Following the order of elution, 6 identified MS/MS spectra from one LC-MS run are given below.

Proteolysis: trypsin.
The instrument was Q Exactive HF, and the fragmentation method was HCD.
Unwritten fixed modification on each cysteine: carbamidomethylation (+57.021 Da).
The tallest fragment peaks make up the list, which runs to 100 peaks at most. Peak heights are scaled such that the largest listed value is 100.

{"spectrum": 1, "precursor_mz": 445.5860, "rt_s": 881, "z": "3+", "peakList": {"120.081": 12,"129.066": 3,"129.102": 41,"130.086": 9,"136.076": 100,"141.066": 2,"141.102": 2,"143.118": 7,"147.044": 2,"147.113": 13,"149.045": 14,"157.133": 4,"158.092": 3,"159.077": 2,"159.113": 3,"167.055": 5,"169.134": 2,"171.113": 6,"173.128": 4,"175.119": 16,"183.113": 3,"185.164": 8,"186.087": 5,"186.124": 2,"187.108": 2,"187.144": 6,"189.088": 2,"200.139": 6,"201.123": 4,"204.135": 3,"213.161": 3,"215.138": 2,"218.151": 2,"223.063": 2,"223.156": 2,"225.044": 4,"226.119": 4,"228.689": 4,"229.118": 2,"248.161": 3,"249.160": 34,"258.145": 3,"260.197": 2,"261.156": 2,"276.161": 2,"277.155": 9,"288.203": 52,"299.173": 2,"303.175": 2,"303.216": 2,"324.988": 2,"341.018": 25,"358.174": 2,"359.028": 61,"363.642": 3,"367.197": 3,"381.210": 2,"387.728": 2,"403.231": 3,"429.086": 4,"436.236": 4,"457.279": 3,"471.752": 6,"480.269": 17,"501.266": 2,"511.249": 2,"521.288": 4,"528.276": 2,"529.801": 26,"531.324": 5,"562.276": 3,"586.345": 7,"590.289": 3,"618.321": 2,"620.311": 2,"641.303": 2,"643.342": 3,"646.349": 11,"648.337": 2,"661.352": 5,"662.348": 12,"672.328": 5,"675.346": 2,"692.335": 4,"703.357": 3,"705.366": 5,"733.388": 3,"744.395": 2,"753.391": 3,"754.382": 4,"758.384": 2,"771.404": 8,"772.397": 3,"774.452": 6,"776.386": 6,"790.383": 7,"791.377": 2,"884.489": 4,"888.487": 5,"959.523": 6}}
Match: YLVANKDKDIR
Chance of being right: 0.99
Modified residues: none
Mass error: +0.6 ppm
Bond coverage: 10 of 10
Order not shown by the fragments: none
Peak assignments: [(136.076, "immonium Y"), (143.118, "internal VA-CO"), (158.092, "y1-NH3"), (171.113, "internal VA"), (175.119, "y1"), (185.164, "internal LV-CO"), (186.087, "internal AN"), (201.123, "internal DI-CO"), (213.161, "internal LV"), (229.118, "internal DI"), (249.160, "a2"), (277.155, "b2"), (288.203, "y2"), (358.174, "internal NKD"), (387.728, "y6 2+"), (403.231, "y3"), (436.236, "y7-NH3 2+"), (471.752, "y8-NH3 2+"), (480.269, "y8 2+"), (521.288, "y9-NH3 2+"), (529.801, "y9 2+"), (531.324, "y4"), (586.345, "y10 2+"), (646.349, "y5"), (774.452, "y6"), (888.487, "y7"), (959.523, "y8")]

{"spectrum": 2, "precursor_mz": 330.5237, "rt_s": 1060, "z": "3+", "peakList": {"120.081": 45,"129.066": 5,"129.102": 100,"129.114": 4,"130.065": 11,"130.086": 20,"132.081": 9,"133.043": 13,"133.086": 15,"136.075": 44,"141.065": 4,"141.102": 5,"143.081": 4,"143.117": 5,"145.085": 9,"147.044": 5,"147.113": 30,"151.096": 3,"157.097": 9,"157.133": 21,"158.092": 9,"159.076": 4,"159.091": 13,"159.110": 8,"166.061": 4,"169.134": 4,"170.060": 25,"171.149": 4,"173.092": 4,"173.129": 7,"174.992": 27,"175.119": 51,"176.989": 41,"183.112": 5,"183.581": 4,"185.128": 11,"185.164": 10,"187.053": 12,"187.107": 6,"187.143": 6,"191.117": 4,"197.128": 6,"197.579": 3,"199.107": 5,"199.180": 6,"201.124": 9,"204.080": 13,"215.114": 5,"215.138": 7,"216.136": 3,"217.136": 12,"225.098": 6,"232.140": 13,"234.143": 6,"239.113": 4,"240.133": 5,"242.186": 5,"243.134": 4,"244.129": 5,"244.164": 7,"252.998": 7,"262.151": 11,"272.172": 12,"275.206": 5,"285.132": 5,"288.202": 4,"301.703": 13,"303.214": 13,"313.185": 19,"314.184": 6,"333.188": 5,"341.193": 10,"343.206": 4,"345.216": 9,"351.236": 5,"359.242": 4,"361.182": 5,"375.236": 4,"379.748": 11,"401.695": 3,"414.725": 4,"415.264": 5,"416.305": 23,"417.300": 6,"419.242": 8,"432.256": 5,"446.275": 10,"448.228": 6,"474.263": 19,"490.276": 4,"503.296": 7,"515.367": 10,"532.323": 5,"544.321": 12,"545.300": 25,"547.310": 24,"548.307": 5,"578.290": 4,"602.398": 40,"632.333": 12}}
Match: CAGVSVLKR
Chance of being right: 0.99
Modified residues: only the fixed ones
Mass error: +0.5 ppm
Bond coverage: 7 of 8
Order not shown by the fragments: V6-L7
Peak assignments: [(129.114, "immonium R"), (133.043, "a1"), (158.092, "y1-NH3"), (175.119, "y1"), (204.080, "a2"), (301.703, "y5 2+"), (303.214, "y2"), (351.236, "y6 2+"), (379.748, "y7 2+"), (415.264, "y8 2+"), (515.367, "y4"), (602.398, "y5")]

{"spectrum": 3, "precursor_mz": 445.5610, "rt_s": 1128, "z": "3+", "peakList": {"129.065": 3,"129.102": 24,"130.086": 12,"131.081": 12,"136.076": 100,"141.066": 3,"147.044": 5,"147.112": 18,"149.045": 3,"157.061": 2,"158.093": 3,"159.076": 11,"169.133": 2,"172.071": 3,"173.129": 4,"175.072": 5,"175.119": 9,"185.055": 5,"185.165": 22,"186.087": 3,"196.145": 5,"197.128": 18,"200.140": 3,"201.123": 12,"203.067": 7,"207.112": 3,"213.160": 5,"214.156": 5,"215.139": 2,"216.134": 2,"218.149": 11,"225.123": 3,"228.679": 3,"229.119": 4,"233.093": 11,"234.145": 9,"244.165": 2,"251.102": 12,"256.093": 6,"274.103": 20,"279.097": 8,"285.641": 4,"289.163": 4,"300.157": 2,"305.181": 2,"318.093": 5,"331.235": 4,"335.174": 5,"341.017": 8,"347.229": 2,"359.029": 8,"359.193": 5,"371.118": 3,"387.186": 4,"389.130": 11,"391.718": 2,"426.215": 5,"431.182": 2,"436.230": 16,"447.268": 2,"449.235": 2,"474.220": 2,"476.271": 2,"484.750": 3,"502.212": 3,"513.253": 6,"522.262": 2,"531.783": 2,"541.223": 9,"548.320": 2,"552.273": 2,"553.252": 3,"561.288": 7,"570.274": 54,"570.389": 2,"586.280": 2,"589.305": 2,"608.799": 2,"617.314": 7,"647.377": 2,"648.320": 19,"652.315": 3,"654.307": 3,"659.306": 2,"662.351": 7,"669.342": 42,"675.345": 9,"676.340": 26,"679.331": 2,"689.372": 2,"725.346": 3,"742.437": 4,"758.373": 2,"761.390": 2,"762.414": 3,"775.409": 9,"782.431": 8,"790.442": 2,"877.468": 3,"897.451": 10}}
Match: TGNANSKWEISK
Chance of being right: 0.90
Modified residues: none
Mass error: -1.1 ppm
Bond coverage: 9 of 11
Order not shown by the fragments: A4-S6
Peak assignments: [(129.102, "y1-H2O"), (130.086, "y1-NH3"), (131.081, "a2"), (141.066, "b2-H2O"), (147.112, "y1"), (159.076, "b2"), (216.134, "y2-H2O"), (234.145, "y2"), (256.093, "b3-NH3"), (347.229, "y3"), (476.271, "y4"), (531.783, "y9 2+"), (608.799, "y11-NH3 2+"), (617.314, "y11 2+"), (662.351, "y5"), (790.442, "y6")]

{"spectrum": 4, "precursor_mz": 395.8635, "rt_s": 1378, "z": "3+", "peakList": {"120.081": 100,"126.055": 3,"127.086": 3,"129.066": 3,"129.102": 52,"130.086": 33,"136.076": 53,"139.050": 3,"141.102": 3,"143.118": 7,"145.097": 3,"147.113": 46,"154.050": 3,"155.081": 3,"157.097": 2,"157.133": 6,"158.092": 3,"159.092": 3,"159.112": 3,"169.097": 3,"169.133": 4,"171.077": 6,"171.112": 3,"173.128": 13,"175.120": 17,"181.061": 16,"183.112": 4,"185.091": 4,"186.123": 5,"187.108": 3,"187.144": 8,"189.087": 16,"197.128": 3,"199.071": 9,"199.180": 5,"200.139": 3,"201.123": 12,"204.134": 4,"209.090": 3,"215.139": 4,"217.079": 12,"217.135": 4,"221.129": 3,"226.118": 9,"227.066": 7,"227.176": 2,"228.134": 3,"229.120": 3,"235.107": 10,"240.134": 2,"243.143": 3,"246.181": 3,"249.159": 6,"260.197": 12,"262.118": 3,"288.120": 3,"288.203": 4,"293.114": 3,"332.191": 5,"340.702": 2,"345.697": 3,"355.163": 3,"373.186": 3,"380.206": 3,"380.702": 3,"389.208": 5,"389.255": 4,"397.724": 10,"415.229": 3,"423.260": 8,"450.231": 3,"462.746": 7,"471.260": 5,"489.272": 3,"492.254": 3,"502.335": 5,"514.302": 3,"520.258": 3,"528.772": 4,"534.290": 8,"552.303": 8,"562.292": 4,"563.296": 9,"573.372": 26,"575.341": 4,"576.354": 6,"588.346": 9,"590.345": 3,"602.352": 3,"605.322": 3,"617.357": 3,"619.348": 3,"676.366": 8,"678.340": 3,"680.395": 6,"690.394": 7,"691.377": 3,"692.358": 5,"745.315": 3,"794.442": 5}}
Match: EDFNKEYLK
Chance of being right: 0.99
Modified residues: none
Mass error: -2.3 ppm
Bond coverage: 8 of 8
Order not shown by the fragments: none
Peak assignments: [(120.081, "immonium F"), (129.102, "y1-H2O"), (130.086, "y1-NH3"), (136.076, "immonium Y"), (147.113, "y1"), (217.079, "a2"), (227.066, "b2-H2O"), (260.197, "y2"), (262.118, "internal FN"), (293.114, "internal EY"), (332.191, "y5-NH3 2+"), (340.702, "y5 2+"), (389.208, "y6-NH3 2+"), (397.724, "y6 2+"), (423.260, "y3"), (462.746, "y7-NH3 2+"), (471.260, "y7 2+"), (520.258, "y8-NH3 2+"), (528.772, "y8 2+"), (534.290, "y4-H2O"), (552.303, "y4"), (680.395, "y5"), (745.315, "b6-H2O"), (794.442, "y6")]

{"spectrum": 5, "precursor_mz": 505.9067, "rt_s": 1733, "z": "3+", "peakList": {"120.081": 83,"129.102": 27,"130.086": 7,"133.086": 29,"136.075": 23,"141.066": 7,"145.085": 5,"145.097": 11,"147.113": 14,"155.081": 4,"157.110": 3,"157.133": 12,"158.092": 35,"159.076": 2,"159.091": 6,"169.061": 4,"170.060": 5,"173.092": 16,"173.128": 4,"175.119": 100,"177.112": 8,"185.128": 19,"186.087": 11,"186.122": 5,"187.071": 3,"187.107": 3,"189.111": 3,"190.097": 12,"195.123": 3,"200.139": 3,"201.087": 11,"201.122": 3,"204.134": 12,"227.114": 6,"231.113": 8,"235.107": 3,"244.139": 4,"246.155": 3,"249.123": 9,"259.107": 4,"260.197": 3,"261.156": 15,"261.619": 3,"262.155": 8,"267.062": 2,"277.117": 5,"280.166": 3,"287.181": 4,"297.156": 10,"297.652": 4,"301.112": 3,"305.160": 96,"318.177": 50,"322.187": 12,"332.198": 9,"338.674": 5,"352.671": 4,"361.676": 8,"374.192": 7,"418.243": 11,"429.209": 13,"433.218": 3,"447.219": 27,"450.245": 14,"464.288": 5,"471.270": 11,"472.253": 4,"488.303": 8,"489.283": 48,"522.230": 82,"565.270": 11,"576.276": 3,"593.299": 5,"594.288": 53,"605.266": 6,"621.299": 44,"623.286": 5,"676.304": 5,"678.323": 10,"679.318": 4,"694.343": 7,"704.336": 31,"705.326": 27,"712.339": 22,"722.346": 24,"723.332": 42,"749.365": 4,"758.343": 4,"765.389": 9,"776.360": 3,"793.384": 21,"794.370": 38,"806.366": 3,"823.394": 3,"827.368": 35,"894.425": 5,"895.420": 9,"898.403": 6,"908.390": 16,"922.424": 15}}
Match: SRYDVTAEFEGGGK
Chance of being right: 0.99
Modified residues: none
Mass error: -1.2 ppm
Bond coverage: 11 of 13
Order not shown by the fragments: S1-R2, Y3-D4
Peak assignments: [(120.081, "immonium F"), (129.102, "y1-H2O"), (130.086, "y1-NH3"), (136.075, "immonium Y"), (145.097, "internal TA-CO"), (147.113, "y1"), (155.081, "internal TA-H2O"), (159.076, "internal EG-CO"), (169.061, "internal EG-H2O"), (173.092, "internal TA"), (173.128, "internal VT-CO"), (186.122, "y2-H2O"), (187.071, "internal EG"), (187.107, "y2-NH3"), (201.087, "internal AE"), (201.122, "internal VT"), (204.134, "y2"), (227.114, "b2-NH3"), (244.139, "b2"), (249.123, "internal EF-CO"), (259.107, "internal EF-H2O"), (261.156, "y3"), (261.619, "b4 2+"), (277.117, "internal EF"), (301.112, "internal EGGG"), (318.177, "y4"), (352.671, "b6-H2O 2+"), (361.676, "b6 2+"), (429.209, "y5-H2O"), (447.219, "y5"), (522.230, "b4"), (576.276, "y6-H2O"), (593.299, "a5"), (594.288, "y6"), (621.299, "b5"), (676.304, "b13-H2O 2+"), (704.336, "b6-H2O"), (705.326, "b6-NH3"), (722.346, "b6"), (723.332, "y7"), (765.389, "a7"), (776.360, "b7-NH3"), (793.384, "b7"), (794.370, "y8"), (894.425, "a8"), (895.420, "y9"), (922.424, "b8")]

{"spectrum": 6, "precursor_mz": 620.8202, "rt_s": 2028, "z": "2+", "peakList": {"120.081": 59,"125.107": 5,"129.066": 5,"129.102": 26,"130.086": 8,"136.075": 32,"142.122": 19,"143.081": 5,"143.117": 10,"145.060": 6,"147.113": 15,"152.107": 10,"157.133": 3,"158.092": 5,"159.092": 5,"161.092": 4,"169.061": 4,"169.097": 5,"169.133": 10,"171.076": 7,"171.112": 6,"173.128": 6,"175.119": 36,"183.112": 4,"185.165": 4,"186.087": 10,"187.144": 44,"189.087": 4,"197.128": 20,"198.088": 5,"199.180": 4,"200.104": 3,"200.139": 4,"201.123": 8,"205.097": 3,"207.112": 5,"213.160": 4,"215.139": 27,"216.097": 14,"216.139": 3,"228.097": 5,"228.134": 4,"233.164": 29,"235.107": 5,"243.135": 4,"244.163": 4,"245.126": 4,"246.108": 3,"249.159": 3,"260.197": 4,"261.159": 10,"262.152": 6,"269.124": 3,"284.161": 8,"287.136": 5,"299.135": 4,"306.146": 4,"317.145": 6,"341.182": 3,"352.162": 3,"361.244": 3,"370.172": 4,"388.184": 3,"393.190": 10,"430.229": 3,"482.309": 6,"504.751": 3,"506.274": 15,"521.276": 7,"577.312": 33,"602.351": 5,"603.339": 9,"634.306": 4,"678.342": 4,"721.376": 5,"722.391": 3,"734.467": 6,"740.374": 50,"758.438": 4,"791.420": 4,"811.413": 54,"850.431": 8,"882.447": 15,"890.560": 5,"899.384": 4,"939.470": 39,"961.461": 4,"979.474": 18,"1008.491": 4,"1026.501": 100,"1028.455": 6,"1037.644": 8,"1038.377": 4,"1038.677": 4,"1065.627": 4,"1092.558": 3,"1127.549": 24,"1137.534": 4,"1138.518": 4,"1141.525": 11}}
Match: LTSGAAYAMLSR
Chance of being right: 0.99
Modified residues: none
Mass error: -1.9 ppm
Bond coverage: 10 of 11
Order not shown by the fragments: M9-L10
Peak assignments: [(129.066, "internal GA"), (136.075, "immonium Y"), (143.081, "internal AA"), (145.060, "internal SG"), (158.092, "y1-NH3"), (161.092, "internal TS-CO"), (171.076, "internal TS-H2O"), (173.128, "internal LS-CO"), (175.119, "y1"), (183.112, "internal LS-H2O"), (187.144, "a2"), (189.087, "internal TS"), (197.128, "b2-H2O"), (198.088, "internal SGA-H2O"), (200.104, "internal GAA"), (201.123, "internal LS"), (207.112, "internal AY-CO"), (215.139, "b2"), (216.097, "internal SGA"), (228.097, "internal TSG-H2O"), (235.107, "internal AY"), (245.126, "y2-NH3"), (246.108, "internal TSG"), (262.152, "y2"), (284.161, "b3-H2O"), (287.136, "internal SGAA"), (306.146, "internal AAY"), (317.145, "internal TSGA"), (341.182, "b4-H2O"), (430.229, "b5"), (504.751, "y10-H2O 2+"), (506.274, "y4"), (577.312, "y5"), (740.374, "y6"), (811.413, "y7"), (882.447, "y8"), (939.470, "y9"), (1008.491, "y10-H2O"), (1026.501, "y10"), (1127.549, "y11")]